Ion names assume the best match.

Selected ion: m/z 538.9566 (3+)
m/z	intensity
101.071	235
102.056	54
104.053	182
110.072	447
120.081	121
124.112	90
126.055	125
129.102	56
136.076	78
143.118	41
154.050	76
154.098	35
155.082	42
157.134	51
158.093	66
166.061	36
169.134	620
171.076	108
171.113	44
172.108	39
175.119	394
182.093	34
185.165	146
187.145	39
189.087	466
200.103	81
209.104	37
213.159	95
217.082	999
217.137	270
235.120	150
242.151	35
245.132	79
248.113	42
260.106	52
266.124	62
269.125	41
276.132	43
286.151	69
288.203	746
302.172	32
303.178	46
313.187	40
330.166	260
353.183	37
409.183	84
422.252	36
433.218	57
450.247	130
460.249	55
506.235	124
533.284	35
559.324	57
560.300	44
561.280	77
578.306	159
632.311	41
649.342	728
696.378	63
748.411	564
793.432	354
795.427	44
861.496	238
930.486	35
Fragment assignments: 101.071 Imm-Q, 104.053 Imm-M, 110.072 Imm-H, 158.093 y(1)-17, 175.119 y(1), 217.137 a(2), 242.151 int. ALG, 245.132 b(2), 266.124 int. GAH, 288.203 y(2), 313.187 int. QAL, 409.183 int. HVGD, 460.249 y(4), 506.235 int. PHVGD, 533.284 precursor-17(3+), 559.324 y(5), 578.306 b(11)(2+), 696.378 y(6), 793.432 y(7), 930.486 y(8)
Candidates, best first:
1) LMQALGAHPHVGDIR [0.99]
PTMs: none
Formula: C70H115N23O19S
Calculated monoisotopic mass: 1613.8460 Da
Precursor mass error: +1.2 ppm
Bond coverage: 8 of 14
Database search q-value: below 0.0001
Protein: Diaminobutyrate--2-oxoglutarate transaminase (BB3223, A0A0H3LQL3)
Location: 343-357
Order taken from the database: L1-M2, Q3-A7, G12-D13

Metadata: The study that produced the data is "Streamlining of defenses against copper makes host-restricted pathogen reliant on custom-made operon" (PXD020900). organism=Bordetella bronchiseptica. Recorded for this sample: material: cells; medium: Stainer-Scholte medium. Protease used: trypsin. The peptides were measured on Q Exactive.